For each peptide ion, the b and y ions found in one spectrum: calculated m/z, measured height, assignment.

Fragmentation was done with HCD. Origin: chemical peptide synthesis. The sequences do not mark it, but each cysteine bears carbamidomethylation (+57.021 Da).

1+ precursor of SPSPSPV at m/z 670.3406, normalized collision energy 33
(185.092,29) = b(2)
(215.139,100) = y(2)
(272.124,19) = b(3)
(302.171,14) = y(3)
(369.177,12) = b(4)
(399.224,48) = y(4)
(456.209,25) = b(5)
(486.256,16) = y(5)

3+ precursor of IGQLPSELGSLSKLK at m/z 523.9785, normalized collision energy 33
(147.113,11) = y(1)
(171.113,14) = b(2)
(260.197,8) = y(2)
(294.708,2) = y(5)^2
(299.171,49) = b(3)
(338.224,2) = y(6)^2
(366.734,5) = y(7)^2
(388.292,4) = y(3)
(412.255,9) = b(4)
(423.276,4) = y(8)^2
(475.324,13) = y(4)
(487.798,2) = y(9)^2
(509.308,2) = b(5)
(531.314,5) = y(10)^2
(579.840,100) = y(11)^2
(588.408,8) = y(5)
(596.340,2) = b(6)
(636.382,26) = y(12)^2
(675.440,12) = y(6)
(700.411,3) = y(13)^2
(712.411,2) = b(14)^2
(725.383,12) = b(7)
(728.922,21) = y(14)^2
(732.461,53) = y(7)
(845.545,19) = y(8)
(974.588,8) = y(9)
(1061.620,15) = y(10)
(1158.673,49) = y(11)
(1271.757,3) = y(12)

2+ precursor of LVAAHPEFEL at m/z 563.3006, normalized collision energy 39
(132.102,100) = y(1)
(213.160,83) = b(2)
(261.145,9) = y(2)
(284.197,22) = b(3)
(355.234,9) = b(4)
(408.213,15) = y(3)
(492.293,48) = b(5)
(537.255,1) = y(4)
(589.346,3) = b(6)
(634.308,40) = y(5)
(718.388,14) = b(7)
(771.367,6) = y(6)
(842.404,1) = y(7)
(865.457,7) = b(8)
(913.441,10) = y(8)
(994.499,5) = b(9)
(1012.510,3) = y(9)

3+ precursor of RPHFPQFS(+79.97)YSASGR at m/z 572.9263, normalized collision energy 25
(175.119,5) = y(1)
(254.161,100) = b(2)
(269.648,9) = b(4)^2
(318.174,9) = b(5)^2
(319.172,10) = y(3)
(382.204,71) = b(6)^2
(390.210,27) = y(4)
(391.220,29) = b(3)
(455.738,24) = b(7)^2
(477.242,59) = y(5)
(477.689,12) = y(8)^2
(538.288,100) = b(4)
(590.245,90) = y(10)^2
(640.305,34) = y(6)
(663.779,27) = y(11)^2
(664.285,17) = b(10)^2
(732.309,74) = y(12)^2
(763.400,35) = b(6)
(807.303,23) = y(7)
(910.468,5) = b(7)
(954.372,13) = y(8)
(1179.483,11) = y(10)

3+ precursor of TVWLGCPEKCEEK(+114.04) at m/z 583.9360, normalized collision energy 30
(201.123,74) = b(2)
(261.156,52) = y(1)
(387.203,23) = b(3)
(390.198,10) = y(2)
(500.287,3) = b(4)
(517.235,53) = y(7)^2
(597.250,26) = y(8)^2
(625.761,33) = y(9)^2
(679.272,11) = y(4)
(682.303,31) = y(10)^2
(775.342,57) = y(11)^2
(807.367,13) = y(5)
(936.409,6) = y(6)
(1033.462,100) = y(7)
(1193.493,11) = y(8)
(1250.514,34) = y(9)
(1363.598,5) = y(10)

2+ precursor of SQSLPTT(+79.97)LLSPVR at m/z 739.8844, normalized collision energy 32
(175.119,15) = y(1)
(216.098,82) = b(2)
(303.130,72) = b(3)
(371.240,27) = y(3)
(458.272,54) = y(4)
(532.281,47) = y(9)^2
(571.356,27) = y(5)
(588.823,10) = y(10)^2
(684.440,24) = y(6)
(1063.555,100) = y(9)
(1176.639,7) = y(10)
(1263.671,22) = y(11)

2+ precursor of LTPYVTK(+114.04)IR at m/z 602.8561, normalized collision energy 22
(215.139,5) = b(2)
(495.790,100) = y(7)^2
(546.314,4) = y(8)^2
(631.389,5) = y(4)
(730.457,4) = y(5)
(893.520,2) = y(6)
(990.573,12) = y(7)